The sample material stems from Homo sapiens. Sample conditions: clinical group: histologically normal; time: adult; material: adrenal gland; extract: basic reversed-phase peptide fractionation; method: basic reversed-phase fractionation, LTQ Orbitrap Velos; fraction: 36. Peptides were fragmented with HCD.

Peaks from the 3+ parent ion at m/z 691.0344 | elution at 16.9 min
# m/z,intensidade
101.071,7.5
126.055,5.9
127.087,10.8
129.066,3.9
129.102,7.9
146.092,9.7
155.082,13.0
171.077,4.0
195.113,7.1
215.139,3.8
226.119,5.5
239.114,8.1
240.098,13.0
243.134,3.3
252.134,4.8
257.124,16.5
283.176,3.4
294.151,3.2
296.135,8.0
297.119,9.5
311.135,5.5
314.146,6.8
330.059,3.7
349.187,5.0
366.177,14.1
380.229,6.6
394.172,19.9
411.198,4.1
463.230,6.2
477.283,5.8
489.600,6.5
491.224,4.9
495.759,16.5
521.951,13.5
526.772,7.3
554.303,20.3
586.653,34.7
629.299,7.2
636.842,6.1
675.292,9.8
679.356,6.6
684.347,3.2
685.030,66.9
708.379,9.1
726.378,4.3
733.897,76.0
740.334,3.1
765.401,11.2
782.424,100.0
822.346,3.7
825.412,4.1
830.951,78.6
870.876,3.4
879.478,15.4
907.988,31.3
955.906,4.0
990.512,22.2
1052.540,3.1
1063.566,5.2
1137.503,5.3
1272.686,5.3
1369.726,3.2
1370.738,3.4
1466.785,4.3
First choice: QQGPPPPPPGKPQGPPPQGGR
Certainty: confident
Chemical formula: C92H143N29O26; Theoretical neutral mass: 2070.0759 Da; Mass error: +2.6 ppm; Intensity explained: 79%; Organism: Homo sapiens; Neutral mass: 2070.081 Da; Stretches of unproven order: P9-K11, P12-Q13, P15-R21
Annotation: y16²⁺ = 782.424; y17²⁺ = 830.951; y15²⁺ = 733.897; prec-H2O³⁺ = 685.030; y18³⁺ = 586.653; y19²⁺ = 907.988; y10 = 990.512; b4-NH3 = 394.172; y10²⁺ = 495.759; b2 = 257.124; y18²⁺ = 879.478; internal GP = 155.082; b2-NH3 = 240.098; y8 = 765.401; internal GP-CO = 127.087; b3-NH3 = 297.119; y7 = 708.379; b2-H2O = 239.114; b3-H2O = 296.135; a1 = 101.071; internal PP = 195.113; b3 = 314.146; internal PPGK = 380.229; y13²⁺ = 636.842; internal PPPGK = 477.283; internal PQ = 226.119; y13 = 1272.686; b11-H2O = 1063.566; internal GPPP = 349.187; b5-NH3 = 491.224; internal GPP = 252.134; y15 = 1466.785; b4 = 411.198; internal PGK = 283.176; y14 M+1 = 1370.738; b7-H2O = 684.347; y14 = 1369.726